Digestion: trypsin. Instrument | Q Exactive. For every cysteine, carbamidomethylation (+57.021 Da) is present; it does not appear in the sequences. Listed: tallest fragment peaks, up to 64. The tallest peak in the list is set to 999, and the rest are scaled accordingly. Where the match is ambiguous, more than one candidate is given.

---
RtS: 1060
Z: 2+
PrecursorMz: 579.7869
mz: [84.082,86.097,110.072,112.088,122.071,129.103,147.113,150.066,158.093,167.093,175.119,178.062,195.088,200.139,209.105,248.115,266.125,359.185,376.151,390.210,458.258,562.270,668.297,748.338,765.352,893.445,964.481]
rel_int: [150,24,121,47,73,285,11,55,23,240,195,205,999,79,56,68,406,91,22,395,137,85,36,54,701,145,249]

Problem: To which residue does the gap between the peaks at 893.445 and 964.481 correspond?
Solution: The match is alanine (A): gap 71.036, residue mass 71.037.

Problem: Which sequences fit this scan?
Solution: GHAKPYDAGSR (99%)

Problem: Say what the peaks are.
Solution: 175.119 (y1 +R), 390.210 (y4 +AGS), 668.297 (y6 +YD), 765.352 (y7 +P), 893.445 (y8 +K), 964.481 (y9 +A), 195.088 (b2 +GH), 266.125 (b3 +A), 158.093 (y1-17), 248.115 (b3-18), 167.093 (a2), 200.139 (int(AK)), 209.105 (int(HA)), 376.151 (int(PYD)), 84.082 (K-17 immonium), 110.072 (H immonium), 112.088 (R-17 immonium)

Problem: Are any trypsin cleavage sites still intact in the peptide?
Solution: No site was missed.

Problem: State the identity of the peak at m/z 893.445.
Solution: The ion y8 gives the peak at m/z 893.445; it corresponds to the last 8 residues (KPYDAGSR), charge 1+.

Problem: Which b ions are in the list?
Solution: b2 and b3.